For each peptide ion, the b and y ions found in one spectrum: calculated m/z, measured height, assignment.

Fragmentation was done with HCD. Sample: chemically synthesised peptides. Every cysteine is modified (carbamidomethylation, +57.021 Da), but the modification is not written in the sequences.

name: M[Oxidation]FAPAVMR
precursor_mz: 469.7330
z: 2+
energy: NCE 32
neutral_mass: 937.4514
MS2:
573.318 <100>[y5]  644.355 <38>[y6]  295.111 <27>[b2]  366.148 <25>[b3]
534.238 <12>[b5]  287.163 <11>[y5²⁺]  791.423 <10>[y7]  175.119 <9>[y1]
476.265 <6>[y4]  405.228 <3>[y3]  306.159 <3>[y2]  322.681 <1>[y6²⁺]
//

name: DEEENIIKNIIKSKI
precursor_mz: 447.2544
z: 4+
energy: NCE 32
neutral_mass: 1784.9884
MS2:
472.319 <100>[y8²⁺]  475.324 <99>[y4]  528.861 <89>[y9²⁺]  245.077 <74>[b2]
588.408 <48>[y5]  347.229 <45>[y3]  132.102 <43>[y1]  642.424 <33>[y11²⁺]
815.535 <33>[y7]  260.197 <29>[y2]  471.633 <25>[y12³⁺]  585.403 <22>[y10²⁺]
514.647 <17>[y13³⁺]  706.945 <17>[y12²⁺]  408.271 <15>[y7²⁺]  943.630 <14>[y8]
701.492 <12>[y6]  428.618 <12>[y11³⁺]  390.604 <12>[y10³⁺]  294.708 <10>[y5²⁺]
352.909 <7>[y9³⁺]  351.250 <7>[y6²⁺]
//

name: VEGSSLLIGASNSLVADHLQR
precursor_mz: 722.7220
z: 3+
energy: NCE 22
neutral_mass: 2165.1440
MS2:
684.355 <100>[y13²⁺]  740.897 <79>[y14²⁺]  969.524 <77>[y19²⁺]  797.439 <54>[y15²⁺]
229.118 <48>[b2]  897.497 <20>[y17²⁺]  655.844 <17>[y12²⁺]  853.981 <16>[y16²⁺]
686.372 <16>[b7]  799.456 <13>[b8]  573.288 <11>[b6]  1034.045 <10>[y20²⁺]
620.326 <9>[y11²⁺]  373.172 <8>[b4]  668.347 <8>[y5]  941.013 <7>[y18²⁺]
286.140 <6>[b3]  739.385 <6>[y6]  838.453 <4>[y7]  576.810 <3>[y10²⁺]
856.477 <3>[b9]  460.204 <3>[b5]  553.320 <3>[y4]  175.119 <2>[y1]
951.537 <2>[y8]  1367.703 <1>[y13]  303.178 <1>[y2]  1038.569 <1>[y9]
932.494 <1>[b19²⁺]  416.262 <1>[y3]  370.196 <1>[y6²⁺]
//

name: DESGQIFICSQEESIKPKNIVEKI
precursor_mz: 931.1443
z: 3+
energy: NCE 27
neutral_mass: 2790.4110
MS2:
1081.580 <100>[y18²⁺]  951.504 <52>[y16²⁺]  1008.046 <44>[y17²⁺]  1138.122 <36>[y19²⁺]
245.077 <30>[b2]  517.189 <25>[b5]  630.273 <16>[b6]  332.109 <14>[b3]
871.488 <14>[y15²⁺]  940.583 <13>[y8]  777.341 <13>[b7]  1230.662 <11>[y21²⁺]
260.197 <8>[y2]  1068.678 <8>[y9]  1274.178 <6>[y22²⁺]  389.239 <4>[y3]
//

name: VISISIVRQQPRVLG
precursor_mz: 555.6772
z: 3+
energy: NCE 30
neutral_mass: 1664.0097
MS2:
726.936 <100>[y13²⁺]  626.878 <14>[y11²⁺]  783.478 <10>[y14²⁺]  213.160 <9>[b2]
683.420 <8>[y12²⁺]  583.362 <3>[y10²⁺]  300.192 <2>[b3]  526.820 <2>[y9²⁺]
541.346 <2>[y5]  797.463 <1>[y7]  689.420 <1>[b12²⁺]  189.123 <1>[y2]
477.286 <1>[y8²⁺]
//

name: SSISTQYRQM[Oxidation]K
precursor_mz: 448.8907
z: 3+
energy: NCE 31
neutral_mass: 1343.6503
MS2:
529.258 <100>[y8²⁺]  585.800 <45>[y9²⁺]  485.742 <21>[y7²⁺]  175.071 <19>[b2]
629.316 <12>[y10²⁺]  741.371 <8>[y5]  435.219 <6>[y6²⁺]  147.113 <5>[y1]
869.430 <5>[y6]  1057.510 <5>[y8]  578.308 <4>[y4]  970.477 <3>[y7]
294.148 <3>[y2]  288.155 <2>[b3]  422.207 <1>[y3]  371.189 <1>[y5²⁺]
375.187 <1>[b4]
//

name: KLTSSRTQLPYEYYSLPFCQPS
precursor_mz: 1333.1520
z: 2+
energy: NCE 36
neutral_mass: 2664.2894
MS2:
203.103 <100>[y2]  735.313 <44>[y6]  1015.589 <34>[b9]  106.050 <26>[y1]
902.505 <25>[b8]  702.878 <19>[b12²⁺]  673.399 <12>[b6]  491.192 <10>[y4]
784.409 <10>[b13²⁺]  242.186 <7>[b2]  638.356 <7>[b11²⁺]  848.397 <5>[y7]
//

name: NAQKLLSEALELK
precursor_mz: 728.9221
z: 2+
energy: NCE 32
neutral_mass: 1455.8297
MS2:
260.197 <100>[y2]  314.146 <97>[b3]  1015.603 <95>[y9]  902.519 <93>[y8]
789.435 <76>[y7]  555.325 <56>[b5]  1143.698 <56>[y10]  147.113 <55>[y1]
186.087 <50>[b2]  389.239 <34>[y3]  573.361 <32>[y5]  668.409 <29>[b6]
478.264 <22>[b9²⁺]  502.324 <21>[y4]  572.353 <21>[y10²⁺]  955.521 <19>[b9]
702.403 <19>[y6]  442.241 <17>[b4]  671.901 <16>[y12²⁺]  1197.647 <14>[b11]
636.382 <12>[y11²⁺]  1271.757 <10>[y11]  442.745 <9>[b8²⁺]  1068.605 <8>[b10]
534.806 <5>[b10²⁺]  599.327 <4>[b11²⁺]  1310.731 <4>[b12]  378.224 <1>[b7²⁺]
//

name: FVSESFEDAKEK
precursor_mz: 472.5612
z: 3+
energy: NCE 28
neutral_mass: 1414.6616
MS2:
585.270 <100>[y10²⁺]  477.232 <24>[y8²⁺]  953.457 <23>[y8]  634.804 <21>[y11²⁺]
247.144 <17>[b2]  719.357 <15>[y6]  866.425 <9>[y7]  590.314 <9>[y5]
147.113 <8>[y1]  541.754 <7>[y9²⁺]  475.287 <6>[y4]  276.155 <4>[y2]
433.716 <3>[y7²⁺]  238.147 <3>[y4²⁺]  463.219 <3>[b4]  404.250 <2>[y3]
334.176 <2>[b3]
//